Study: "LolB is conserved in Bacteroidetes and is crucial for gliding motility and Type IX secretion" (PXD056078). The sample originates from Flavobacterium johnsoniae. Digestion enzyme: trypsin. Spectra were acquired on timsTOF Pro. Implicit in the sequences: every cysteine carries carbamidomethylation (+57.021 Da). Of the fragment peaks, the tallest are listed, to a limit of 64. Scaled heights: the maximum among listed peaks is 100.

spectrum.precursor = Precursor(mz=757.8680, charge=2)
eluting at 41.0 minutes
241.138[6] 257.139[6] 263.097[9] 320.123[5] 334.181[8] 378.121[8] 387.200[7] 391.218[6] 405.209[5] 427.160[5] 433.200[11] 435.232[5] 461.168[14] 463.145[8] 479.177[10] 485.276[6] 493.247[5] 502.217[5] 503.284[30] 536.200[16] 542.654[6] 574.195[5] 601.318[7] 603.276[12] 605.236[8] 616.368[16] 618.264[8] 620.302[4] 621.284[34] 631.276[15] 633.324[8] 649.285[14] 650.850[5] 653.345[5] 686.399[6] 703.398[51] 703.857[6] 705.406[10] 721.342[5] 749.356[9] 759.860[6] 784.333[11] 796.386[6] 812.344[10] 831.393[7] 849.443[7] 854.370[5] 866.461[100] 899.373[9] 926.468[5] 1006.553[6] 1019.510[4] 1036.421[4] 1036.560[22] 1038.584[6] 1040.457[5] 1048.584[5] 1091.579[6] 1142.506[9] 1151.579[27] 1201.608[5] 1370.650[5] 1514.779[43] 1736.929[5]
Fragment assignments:
- 503.28: y4
- 616.37: y5 +I
- 703.40: y6 +S
- 866.46: y7 +Y
- 1036.56: y9 +GL
- 1151.58: y10 +D
- 479.18: b4
- 536.20: b5 +G
- 649.29: b6 +L
- 812.34: b7 +Y
- 899.37: b8 +S
- 485.28: y4-H2O
- 849.44: y7-NH3
- 461.17: b4-H2O
- 631.28: b6-H2O
- 621.28: a6
- 749.36: precursor-NH3++
- 320.12: int(FDG)
ID: TDFDGLYSIEVQK (very strong, 99%)
Mods: none | Chemical formula: C68H103N15O24 | Intensity explained: 54% | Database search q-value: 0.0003 | Neutral mass: 1513.721 Da | Order not fixed by the main ion series: T1-F3, E10-K13